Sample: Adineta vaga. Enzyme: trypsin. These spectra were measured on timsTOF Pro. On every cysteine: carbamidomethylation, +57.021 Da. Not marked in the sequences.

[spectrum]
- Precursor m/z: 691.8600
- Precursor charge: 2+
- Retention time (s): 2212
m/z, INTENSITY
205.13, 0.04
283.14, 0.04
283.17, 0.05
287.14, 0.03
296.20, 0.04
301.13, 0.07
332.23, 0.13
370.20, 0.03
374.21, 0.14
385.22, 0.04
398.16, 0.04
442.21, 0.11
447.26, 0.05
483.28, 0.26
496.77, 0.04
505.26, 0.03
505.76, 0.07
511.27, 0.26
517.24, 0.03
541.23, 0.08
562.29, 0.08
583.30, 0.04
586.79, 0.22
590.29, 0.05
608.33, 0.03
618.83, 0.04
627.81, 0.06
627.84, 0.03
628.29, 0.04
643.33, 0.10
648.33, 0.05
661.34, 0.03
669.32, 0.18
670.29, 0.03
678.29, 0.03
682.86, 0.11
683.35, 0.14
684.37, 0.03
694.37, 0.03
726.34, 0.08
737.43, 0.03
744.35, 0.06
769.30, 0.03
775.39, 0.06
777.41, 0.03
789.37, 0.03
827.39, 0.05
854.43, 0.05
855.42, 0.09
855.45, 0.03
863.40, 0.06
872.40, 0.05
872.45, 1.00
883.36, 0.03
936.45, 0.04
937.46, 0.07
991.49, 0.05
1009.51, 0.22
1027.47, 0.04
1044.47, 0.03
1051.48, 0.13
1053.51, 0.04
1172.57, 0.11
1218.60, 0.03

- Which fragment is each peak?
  [(332.23, "y3"), (447.26, "y4"), (562.29, "y5"), (661.34, "y6"), (775.39, "y7"), (872.45, "y8"), (1009.51, "y9"), (505.26, "y9++"), (1172.57, "y10"), (586.79, "y10++"), (643.33, "y11++"), (374.21, "b3"), (511.27, "b4"), (608.33, "b5"), (936.45, "b8"), (1051.48, "b9"), (590.29, "b10++"), (854.43, "y8-H2O"), (855.42, "y8-NH3"), (991.49, "y9-H2O"), (517.24, "b9-H2O++"), (1218.60, "b11-H2O"), (483.28, "a4"), (682.86, "p-H2O++"), (683.35, "p-NH3++"), (301.13, "int YH"), (541.23, "int PNVDD"), (669.32, "int PNVDDK")]

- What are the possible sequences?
  PIYHPNVDDKGK (0.99)

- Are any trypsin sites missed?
  Number missed: 1, directly after K10.

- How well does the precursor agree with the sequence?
  We calculate m/z 691.8568, so the error is +4.6 ppm.

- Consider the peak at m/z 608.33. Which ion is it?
  m/z 608.33, ion b5, the first 5 residues (PIYHP), charge 1+.